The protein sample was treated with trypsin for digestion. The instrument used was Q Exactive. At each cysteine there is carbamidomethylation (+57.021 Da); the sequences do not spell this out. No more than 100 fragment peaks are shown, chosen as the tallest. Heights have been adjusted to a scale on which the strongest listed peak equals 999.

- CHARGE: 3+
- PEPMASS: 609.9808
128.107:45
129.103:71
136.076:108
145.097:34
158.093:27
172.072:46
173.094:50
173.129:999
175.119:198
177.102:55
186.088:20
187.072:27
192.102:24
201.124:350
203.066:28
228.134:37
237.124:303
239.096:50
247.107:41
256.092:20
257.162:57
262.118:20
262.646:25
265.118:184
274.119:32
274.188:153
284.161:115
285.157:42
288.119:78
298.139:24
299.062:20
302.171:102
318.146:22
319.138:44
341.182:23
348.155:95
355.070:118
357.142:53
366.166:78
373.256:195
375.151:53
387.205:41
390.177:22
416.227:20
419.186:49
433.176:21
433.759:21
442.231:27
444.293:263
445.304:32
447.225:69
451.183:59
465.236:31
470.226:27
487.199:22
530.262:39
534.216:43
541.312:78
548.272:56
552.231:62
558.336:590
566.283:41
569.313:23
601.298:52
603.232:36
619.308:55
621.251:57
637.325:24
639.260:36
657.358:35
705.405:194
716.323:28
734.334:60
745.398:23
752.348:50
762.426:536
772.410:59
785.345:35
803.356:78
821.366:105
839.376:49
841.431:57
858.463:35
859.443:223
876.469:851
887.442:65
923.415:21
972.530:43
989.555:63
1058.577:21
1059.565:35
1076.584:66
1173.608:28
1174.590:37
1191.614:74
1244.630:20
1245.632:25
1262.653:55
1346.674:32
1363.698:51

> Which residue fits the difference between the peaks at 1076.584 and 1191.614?
The distance between the peaks is 115.030, which fits the residue mass of aspartate (D), 115.027.

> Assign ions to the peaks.
m/z 175.119: y1+ +R
m/z 274.188: y2+ +V
m/z 373.256: y3+ +V
m/z 444.293: y4+ +A
m/z 558.336: y5+ +N
m/z 705.405: y6+ +F
m/z 762.426: y7+ +G
m/z 876.469: y8+ +N
m/z 989.555: y9+ +I
m/z 1076.584: y10+ +S
m/z 1191.614: y11+ +D
m/z 1262.653: y12+ +A
m/z 1363.698: y13+ +T
m/z 201.124: b2+ +TV
m/z 302.171: b3+ +T
m/z 465.236: b4+ +Y
m/z 566.283: b5+ +T
m/z 637.325: b6+ +A
m/z 752.348: b7+ +D
m/z 839.376: b8+ +S
m/z 158.093: y1-NH3+
m/z 257.162: y2-NH3+
m/z 541.312: y5-NH3+
m/z 745.398: y7-NH3+
m/z 859.443: y8-NH3+
m/z 972.530: y9-NH3+
m/z 1058.577: y10-H2O+
m/z 1059.565: y10-NH3+
m/z 1173.608: y11-H2O+
m/z 1174.590: y11-NH3+
m/z 1244.630: y12-H2O+
m/z 1245.632: y12-NH3+
m/z 1346.674: y13-NH3+
m/z 284.161: b3-H2O+
m/z 447.225: b4-H2O+
m/z 548.272: b5-H2O+
m/z 619.308: b6-H2O+
m/z 734.334: b7-H2O+
m/z 821.366: b8-H2O+
m/z 173.129: a2+
m/z 145.097: int TA-CO
m/z 172.072: int NG
m/z 173.094: int TA
m/z 186.088: int NA
m/z 187.072: int AD
m/z 203.066: int DS
m/z 228.134: int IN
m/z 237.124: int TY-CO
m/z 247.107: int TY-H2O
m/z 262.118: int FN
m/z 265.118: int TY
m/z 285.157: int ING
m/z 288.119: int TAD
m/z 319.138: int NGF
m/z 348.155: int TYT-H2O
m/z 366.166: int TYT
m/z 375.151: int TADS
m/z 390.177: int GFNA
m/z 451.183: int YTAD
m/z 136.076: imm(Y)

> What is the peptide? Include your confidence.
TVTYTADSINGFNAVVR
How sure: 99%
Alternatives: nothing close